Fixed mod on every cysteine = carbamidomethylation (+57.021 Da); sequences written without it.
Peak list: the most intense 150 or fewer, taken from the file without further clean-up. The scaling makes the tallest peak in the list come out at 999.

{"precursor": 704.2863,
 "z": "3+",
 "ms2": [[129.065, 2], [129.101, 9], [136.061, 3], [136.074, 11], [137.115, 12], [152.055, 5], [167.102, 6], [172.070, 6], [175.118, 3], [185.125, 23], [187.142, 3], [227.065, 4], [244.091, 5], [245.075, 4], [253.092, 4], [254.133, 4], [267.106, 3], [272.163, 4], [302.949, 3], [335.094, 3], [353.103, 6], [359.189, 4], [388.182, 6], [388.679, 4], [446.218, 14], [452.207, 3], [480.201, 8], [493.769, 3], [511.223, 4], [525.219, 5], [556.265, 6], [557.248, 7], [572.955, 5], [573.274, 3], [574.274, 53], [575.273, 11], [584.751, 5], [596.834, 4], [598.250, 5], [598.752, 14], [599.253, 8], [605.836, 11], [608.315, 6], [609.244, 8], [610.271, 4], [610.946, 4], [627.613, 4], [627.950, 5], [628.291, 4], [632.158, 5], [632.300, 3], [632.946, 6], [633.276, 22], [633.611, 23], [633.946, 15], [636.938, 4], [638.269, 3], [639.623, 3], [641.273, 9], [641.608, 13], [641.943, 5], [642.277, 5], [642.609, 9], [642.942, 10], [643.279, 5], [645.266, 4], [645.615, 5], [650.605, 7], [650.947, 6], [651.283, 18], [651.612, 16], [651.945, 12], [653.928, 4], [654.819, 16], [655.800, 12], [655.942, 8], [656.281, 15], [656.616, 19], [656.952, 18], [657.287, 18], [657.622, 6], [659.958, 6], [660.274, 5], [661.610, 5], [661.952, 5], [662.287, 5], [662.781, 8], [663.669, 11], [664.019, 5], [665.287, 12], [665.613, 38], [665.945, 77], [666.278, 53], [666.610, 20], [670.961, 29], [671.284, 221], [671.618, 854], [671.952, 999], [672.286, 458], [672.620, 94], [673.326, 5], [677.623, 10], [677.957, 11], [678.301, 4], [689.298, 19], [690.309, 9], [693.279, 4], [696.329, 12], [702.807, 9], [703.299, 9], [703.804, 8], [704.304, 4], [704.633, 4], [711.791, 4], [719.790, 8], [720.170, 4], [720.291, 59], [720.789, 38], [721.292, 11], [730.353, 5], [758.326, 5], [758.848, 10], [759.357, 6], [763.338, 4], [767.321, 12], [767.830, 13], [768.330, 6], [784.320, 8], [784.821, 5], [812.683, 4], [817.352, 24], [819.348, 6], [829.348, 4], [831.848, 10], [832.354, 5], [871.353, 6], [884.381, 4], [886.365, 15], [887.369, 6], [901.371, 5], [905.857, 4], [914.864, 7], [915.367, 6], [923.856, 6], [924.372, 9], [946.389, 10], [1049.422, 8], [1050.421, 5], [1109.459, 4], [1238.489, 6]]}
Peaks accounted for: 136.07 is Imm-Y, 185.13 is y1, 244.09 is internal QD, 359.19 is y3, 388.18 is b6-H3PO4++, 388.68 is b6-H3PO4++ isotope, 446.22 is y4, 480.20 is b4-H3PO4, 556.27 is y5-H2O, 557.25 is y5-NH3, 574.27 is y5, 575.27 is y5 isotope, 598.75 is b9-H3PO4++, 599.25 is b9-H3PO4++ isotope, 609.24 is b5-H3PO4, 610.27 is y14+++, 662.78 is b10-H3PO4++, 671.28 is y6-H2O, 671.62 is prec-H3PO4+++, 671.95 is prec-H3PO4+++ isotope, 672.29 is prec-H3PO4+++ 2nd isotope, 672.62 is prec-H3PO4+++ 3rd isotope, 689.30 is y6, 690.31 is y6 isotope, 720.29 is b11-H3PO4++, 720.79 is b11-H3PO4++ isotope, 721.29 is b11-H3PO4++ 2nd isotope, 758.33 is y12-H2O++, 767.32 is y12++, 767.83 is y12++ isotope, 768.33 is y12++ 2nd isotope, 784.32 is b12-H3PO4++, 784.82 is b12-H3PO4++ isotope, 817.35 is y7, 831.85 is y13++, 832.35 is y13++ isotope, 871.35 is b14-H3PO4++, 946.39 is y8, 1109.46 is y9, 1238.49 is y10
Potential peptides:
1. DS(ph)R(+10)EER(+10)EYEQDQSSSR(+10): 0.99
Calculated mass: 2109.8379 Da
Intensity explained: 76%
Bond coverage: 12 of 15
Taxon: Homo sapiens
Measured neutral mass: 2109.837 Da

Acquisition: The sample was taken from Homo sapiens. Acquisition was done on Orbitrap Fusion.